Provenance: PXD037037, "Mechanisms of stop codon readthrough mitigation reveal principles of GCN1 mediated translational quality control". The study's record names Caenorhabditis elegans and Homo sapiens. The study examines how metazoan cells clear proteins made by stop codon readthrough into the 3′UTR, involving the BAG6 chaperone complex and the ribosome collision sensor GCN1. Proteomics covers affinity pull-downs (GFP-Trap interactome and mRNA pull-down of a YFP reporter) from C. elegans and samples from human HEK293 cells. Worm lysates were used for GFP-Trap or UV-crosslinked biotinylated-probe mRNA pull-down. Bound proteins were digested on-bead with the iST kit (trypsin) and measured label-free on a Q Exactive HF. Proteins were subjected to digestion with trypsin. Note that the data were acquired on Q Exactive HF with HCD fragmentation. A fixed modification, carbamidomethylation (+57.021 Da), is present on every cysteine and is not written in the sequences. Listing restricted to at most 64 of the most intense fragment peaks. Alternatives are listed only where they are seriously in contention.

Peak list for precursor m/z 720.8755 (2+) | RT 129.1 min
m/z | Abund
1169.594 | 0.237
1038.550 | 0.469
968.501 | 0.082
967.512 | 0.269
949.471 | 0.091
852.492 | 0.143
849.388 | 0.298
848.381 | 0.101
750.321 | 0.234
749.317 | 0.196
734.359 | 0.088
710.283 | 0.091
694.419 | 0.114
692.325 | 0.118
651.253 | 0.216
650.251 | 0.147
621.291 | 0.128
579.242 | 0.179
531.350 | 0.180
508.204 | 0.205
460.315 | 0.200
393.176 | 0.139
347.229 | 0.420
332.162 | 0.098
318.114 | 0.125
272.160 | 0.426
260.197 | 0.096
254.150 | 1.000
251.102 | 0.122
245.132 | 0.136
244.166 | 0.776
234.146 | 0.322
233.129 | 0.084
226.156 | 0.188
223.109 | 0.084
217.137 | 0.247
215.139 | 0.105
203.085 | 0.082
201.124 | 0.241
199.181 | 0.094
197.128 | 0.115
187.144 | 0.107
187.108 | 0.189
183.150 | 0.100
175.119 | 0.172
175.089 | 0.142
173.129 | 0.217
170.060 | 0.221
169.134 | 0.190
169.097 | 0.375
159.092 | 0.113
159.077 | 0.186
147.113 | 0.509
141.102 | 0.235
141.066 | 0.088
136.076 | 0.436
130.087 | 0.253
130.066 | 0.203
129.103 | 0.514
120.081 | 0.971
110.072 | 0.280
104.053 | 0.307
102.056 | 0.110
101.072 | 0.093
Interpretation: ASIMADSAYAILSK
Chance of being right: 0.99
Lower-ranked matches: -
Mods: none
Chemical formula: C63H105N15O21S
Theoretical neutral mass: 1439.7330 Da
Error: +2.4 ppm
Explained intensity: 56%
Bond coverage: 11 of 13
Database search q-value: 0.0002
Precursor neutral mass: 1439.736 Da
Order taken from the database: A1-S2, S7-A8
Peak identities:
mz,ion
254.15,b3-H2O
244.17,a3
129.10,y1-H2O
147.11,y1
1038.55,y10
136.08,imm Y
272.16,b3
347.23,y3
234.15,y2
104.05,imm M
967.51,y9
130.09,y1-NH3
217.14,internal-IM-CO
201.12,internal-SI
1169.59,y11
173.13,internal-SI-CO
460.32,y4
159.08,b2
531.35,y5
852.49,y8
175.09,internal-MA-CO
393.18,internal-SAYA
245.13,internal-IM
318.11,internal-MAD
694.42,y6
332.16,internal-SIM
141.07,b2-H2O
203.09,internal-MA